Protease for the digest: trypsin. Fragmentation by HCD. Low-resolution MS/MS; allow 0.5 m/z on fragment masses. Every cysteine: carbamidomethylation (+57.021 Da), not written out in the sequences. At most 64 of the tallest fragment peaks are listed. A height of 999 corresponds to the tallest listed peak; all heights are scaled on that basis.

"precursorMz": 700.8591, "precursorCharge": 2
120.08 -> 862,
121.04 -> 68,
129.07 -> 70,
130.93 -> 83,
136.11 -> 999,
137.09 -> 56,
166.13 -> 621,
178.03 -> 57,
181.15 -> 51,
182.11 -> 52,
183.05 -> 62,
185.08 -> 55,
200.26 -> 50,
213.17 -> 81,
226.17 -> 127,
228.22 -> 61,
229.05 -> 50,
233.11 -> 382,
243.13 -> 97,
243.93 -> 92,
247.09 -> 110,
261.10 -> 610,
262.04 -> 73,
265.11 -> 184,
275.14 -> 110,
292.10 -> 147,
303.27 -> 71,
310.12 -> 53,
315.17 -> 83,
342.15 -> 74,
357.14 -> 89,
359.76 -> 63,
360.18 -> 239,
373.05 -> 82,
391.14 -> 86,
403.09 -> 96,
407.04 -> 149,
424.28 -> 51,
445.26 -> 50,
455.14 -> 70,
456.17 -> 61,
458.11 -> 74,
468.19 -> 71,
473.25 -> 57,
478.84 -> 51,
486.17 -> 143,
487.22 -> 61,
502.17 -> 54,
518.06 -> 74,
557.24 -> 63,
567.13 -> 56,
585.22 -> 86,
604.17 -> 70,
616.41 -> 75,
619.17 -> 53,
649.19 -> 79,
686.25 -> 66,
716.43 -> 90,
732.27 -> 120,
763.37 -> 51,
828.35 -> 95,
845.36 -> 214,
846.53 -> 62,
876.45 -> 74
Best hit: FLVLENEYQVF
How sure: 99%
Modified residues: none
Elemental formula: C68H97N13O19
Calculated monoisotopic mass: 1399.7024 Da
Intensity explained: 46%
Observed mass: 1399.704 Da
Fragment matches:
Imm-Y: 136.11
y1+: 166.13
b2+: 261.10
a2+: 233.11
b3+: 360.18
b7+: 845.36
y2+: 265.11
y2-H2O+: 247.09
b2-H2O+: 243.13
b7-NH3+: 828.35
b6+: 716.43
b3-H2O+: 342.15
b7+ isotope: 846.53
b4+: 473.25
a4+: 445.26